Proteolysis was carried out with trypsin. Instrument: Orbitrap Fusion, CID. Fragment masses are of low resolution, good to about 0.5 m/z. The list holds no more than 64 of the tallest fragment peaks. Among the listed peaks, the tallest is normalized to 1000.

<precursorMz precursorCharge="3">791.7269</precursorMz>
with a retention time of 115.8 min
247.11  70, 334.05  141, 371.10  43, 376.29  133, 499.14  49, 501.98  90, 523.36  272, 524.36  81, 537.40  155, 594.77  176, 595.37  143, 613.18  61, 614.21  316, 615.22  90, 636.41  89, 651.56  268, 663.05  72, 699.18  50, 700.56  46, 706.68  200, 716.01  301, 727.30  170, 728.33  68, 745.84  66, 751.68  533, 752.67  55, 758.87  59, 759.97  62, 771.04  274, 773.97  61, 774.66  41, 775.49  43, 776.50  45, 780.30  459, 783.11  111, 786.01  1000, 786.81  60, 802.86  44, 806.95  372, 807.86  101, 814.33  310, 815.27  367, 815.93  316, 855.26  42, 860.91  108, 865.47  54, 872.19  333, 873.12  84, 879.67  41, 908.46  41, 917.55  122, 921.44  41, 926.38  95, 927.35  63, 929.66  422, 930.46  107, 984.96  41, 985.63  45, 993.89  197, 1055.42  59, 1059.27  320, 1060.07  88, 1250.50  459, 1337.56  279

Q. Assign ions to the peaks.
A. y1 376.29, y2 523.36, y3 636.41, y5 865.47, y6^2 501.98, y8^2 594.77, y9^2 651.56, y10^2 716.01, y12^2 815.27, y13^2 872.19, y14^2 929.66, y15^2 993.89, y16^2 1059.27, y16^3 706.68, y6-NH3 985.63, b3-NH3 371.10, b4-NH3 499.14, b5-H2O 613.18, b6-NH3 727.30, b13-H2O^2 745.84, b14-H2O^2 802.86, b5-NH3 or y14-H2O^3 614.21, y11^2 or y4 751.68, b8-NH3 or b16^2 926.38, parent-H2O^3 786.01, y2 iso1 524.36, b6-NH3 iso1 728.33

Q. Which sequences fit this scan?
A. QQMQDIQAEIDAHNDIFK(tmt) (confident)

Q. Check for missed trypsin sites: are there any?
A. No missed cleavages.

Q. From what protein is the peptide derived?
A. Utrophin (UTRN, P46939), residues 2490 to 2507.

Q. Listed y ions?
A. y1, y2, y3, y5, y6, y8, y9, y10, y12, y13, y14, y15 and y16.

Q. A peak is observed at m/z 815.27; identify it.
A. The peak at m/z 815.27 is the ion y12^2, which here means the last 12 residues (QAEIDAHNDIFK), charge 2+.